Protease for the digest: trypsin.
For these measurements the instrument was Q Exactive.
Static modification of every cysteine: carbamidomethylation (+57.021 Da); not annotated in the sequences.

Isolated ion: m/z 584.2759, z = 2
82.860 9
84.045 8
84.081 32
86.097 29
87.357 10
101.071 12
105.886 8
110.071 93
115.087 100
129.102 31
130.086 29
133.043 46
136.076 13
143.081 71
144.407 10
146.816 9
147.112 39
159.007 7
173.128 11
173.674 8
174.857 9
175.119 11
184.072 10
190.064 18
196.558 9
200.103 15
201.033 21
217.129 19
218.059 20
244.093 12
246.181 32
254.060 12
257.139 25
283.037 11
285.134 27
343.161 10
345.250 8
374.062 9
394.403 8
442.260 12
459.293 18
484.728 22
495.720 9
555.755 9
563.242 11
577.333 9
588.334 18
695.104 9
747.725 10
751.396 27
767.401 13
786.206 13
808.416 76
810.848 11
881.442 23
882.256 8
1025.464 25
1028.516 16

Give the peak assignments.
84.045: imm E-H2O
84.081: imm K-NH3
115.087: a2+
129.102: y1-H2O+
130.086: y1-NH3+
133.043: imm C(cam)
136.076: imm Y
143.081: b2+
147.112: y1+
190.064: internal GC-CO
200.103: b3+
218.059: internal GC
244.093: internal EN
246.181: y2+
343.161: internal ENV
345.250: y3+
442.260: y4-NH3+
459.293: y4+
484.728: y8++
588.334: y5+
751.396: y6+
808.416: y7+
1025.464: y9+

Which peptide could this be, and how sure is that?
AAGCGYENVVK, probability 99%